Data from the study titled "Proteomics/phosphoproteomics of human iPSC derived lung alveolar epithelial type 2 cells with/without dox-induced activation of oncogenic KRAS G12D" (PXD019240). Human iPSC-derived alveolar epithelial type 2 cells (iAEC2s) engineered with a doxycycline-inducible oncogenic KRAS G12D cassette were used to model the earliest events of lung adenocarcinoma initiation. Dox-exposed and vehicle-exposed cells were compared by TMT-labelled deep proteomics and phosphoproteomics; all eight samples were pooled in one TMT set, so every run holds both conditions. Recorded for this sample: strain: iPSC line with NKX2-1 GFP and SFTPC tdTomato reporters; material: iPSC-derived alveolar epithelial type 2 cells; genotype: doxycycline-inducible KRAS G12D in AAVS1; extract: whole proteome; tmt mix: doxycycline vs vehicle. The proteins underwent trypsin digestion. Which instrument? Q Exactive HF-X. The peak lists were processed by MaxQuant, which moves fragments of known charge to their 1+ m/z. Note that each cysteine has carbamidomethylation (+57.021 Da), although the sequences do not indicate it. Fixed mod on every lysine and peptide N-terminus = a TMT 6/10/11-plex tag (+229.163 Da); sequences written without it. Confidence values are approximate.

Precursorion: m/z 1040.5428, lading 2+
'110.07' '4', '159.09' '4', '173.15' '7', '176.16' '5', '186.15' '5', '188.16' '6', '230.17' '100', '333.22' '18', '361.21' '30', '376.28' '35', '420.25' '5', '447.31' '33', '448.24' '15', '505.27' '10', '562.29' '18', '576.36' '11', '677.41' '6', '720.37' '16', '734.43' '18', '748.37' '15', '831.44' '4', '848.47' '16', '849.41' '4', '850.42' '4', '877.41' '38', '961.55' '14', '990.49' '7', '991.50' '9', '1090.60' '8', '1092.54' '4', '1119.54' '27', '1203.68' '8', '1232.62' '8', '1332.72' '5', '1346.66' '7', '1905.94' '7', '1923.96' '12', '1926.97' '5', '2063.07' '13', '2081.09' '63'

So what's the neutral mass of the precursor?
By the relation M = (m/z − 1.00728) × 2, M is 2079.071 Da.

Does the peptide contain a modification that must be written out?
No.

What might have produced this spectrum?
MSGGWELELNGTEAK [almost certain]

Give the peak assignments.
imm W 159.09
cleaved tag 230.17
a1 333.22
b1 361.21
y1 376.28
a2 420.25
y2 447.31
b2 448.24
b3 505.27
b4 562.29
y3 576.36
y4 677.41
a5 720.37
y5 734.43
b5 748.37
y6-17 831.44
y6 848.47
a6 849.41
b6 877.41
y7 961.55
b7 990.49
y8 1090.60
b8 1119.54
y9 1203.68
b9 1232.62
y10 1332.72
b10 1346.66

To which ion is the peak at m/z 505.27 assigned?
The annotation at m/z 505.27 is b3, which stands for the first 3 residues (MSG), charge 1+.

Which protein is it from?
Complement component 1 Q subcomponent-binding protein, mitochondrial (C1QBP, Q07021), residues 105 to 119.

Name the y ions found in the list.
y1, y2, y3, y4, y5, y6, y7, y8, y9 and y10.